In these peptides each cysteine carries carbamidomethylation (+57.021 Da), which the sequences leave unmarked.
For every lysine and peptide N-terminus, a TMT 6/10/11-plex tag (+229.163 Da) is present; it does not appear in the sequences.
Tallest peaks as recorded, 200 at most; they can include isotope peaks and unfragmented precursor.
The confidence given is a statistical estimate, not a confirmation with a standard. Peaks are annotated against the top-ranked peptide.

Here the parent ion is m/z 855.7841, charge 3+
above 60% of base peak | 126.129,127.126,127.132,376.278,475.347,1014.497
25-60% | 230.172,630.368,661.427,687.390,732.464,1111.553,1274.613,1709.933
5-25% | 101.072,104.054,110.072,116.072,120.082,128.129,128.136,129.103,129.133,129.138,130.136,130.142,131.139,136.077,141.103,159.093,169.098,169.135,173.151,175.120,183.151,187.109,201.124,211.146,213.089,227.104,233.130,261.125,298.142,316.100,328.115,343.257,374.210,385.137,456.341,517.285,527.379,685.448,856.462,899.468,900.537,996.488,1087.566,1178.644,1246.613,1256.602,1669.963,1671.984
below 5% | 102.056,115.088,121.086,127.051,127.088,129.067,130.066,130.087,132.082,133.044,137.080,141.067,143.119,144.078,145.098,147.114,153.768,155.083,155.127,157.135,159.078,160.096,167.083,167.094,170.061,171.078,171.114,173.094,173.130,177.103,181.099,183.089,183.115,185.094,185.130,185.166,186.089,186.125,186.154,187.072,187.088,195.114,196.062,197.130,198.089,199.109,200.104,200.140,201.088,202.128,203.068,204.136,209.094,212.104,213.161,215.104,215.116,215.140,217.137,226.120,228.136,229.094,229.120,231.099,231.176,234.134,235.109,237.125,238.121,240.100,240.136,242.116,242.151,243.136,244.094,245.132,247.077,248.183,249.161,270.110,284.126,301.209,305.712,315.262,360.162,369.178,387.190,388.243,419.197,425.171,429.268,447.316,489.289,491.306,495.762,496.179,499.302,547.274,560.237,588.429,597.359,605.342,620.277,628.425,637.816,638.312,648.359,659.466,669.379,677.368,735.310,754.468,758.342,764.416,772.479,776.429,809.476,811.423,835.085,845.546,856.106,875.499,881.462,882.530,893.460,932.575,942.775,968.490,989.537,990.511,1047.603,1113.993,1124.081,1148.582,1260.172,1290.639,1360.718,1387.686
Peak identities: 376.278 [y1], 475.347 [y2], 661.427 [y3], 732.464 [y4], 845.546 [y5], 932.575 [y6], 1047.603 [y7], 1178.644 [y8], 776.429 [y11^2], 968.490 [y15^2], 301.209 [b1], 388.243 [b2], 517.285 [b3], 630.368 [b4], 687.390 [b5], 899.468 [b7], 1014.497 [b8], 1111.553 [b9], 1274.613 [b10], 1387.686 [b11], 1124.081 [y18-H2O^2], 669.379 [b5-H2O], 881.462 [b7-H2O], 996.488 [b8-H2O], 1256.602 [b10-H2O], 489.289 [a3], 1246.613 [a10], 127.088 [int(GP-CO)], 143.119 [int(LG-CO)], 155.083 [int(GP)], 157.135 [int(LA-CO)], 171.114 [int(LG)], 173.130 [int(SL-CO)], 183.115 [int(SL-H2O)], 185.094 [int(PD-CO)], 185.130 [int(LA)], 201.124 [int(SL)], 203.068 [int(DS)], 213.089 [int(PD)], 215.140 [int(EL-CO)], 217.137 [int(IM-CO)], 233.130 [int(PY-CO)], 243.136 [int(EL)], 245.132 [int(IM)], 247.077 [int(MD)], 261.125 [int(PY)], 270.110 [int(GPD)], 328.115 [int(PDD)], 360.162 [int(IMD)], 374.210 [int(PYI)], 385.137 [int(GPDD)], 387.190 [int(SELG)], 425.171 [int(PDDP)], 620.277 [int(PYIMD)], 102.056 [imm. E], 104.054 [imm. M], 136.077 [imm. Y], 159.093 [imm. W], 230.172 [whole tag], 126.129 [reporter], 127.126 [reporter], 127.132 [reporter], 128.129 [reporter], 128.136 [reporter], 129.133 [reporter], 129.138 [reporter], 130.136 [reporter], 130.142 [reporter], 131.139 [reporter], 137.080 [imm. Y isotope], 160.096 [imm. W isotope], 202.128 [int(SL) isotope], 231.176 [whole tag isotope], 234.134 [int(PY-CO) isotope]
Putative peptide: ASELGPDDPYIMDSLAWVK
Estimated confidence: 99%
Next best: none
Elemental formula: C111[13C]8H183N23[15N]2O35S
Error: +2.6 ppm
Explained intensity: 68%
Protein match: O-linked N-acetylglucosamine transferase OGT (H16_A0376, Q0KEP5)
Species: Cupriavidus necator
Measured neutral mass: 2564.330 Da
Order not fixed by the main ion series: P6-D7

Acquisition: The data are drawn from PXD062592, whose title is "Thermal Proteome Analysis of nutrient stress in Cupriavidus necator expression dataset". The analysed material came from Cupriavidus necator H16. Proteolytic enzyme: trypsin. Measurements were performed with Q Exactive as the instrument. Multiply charged fragments may be listed at their singly charged m/z, since the data were charge-deconvoluted.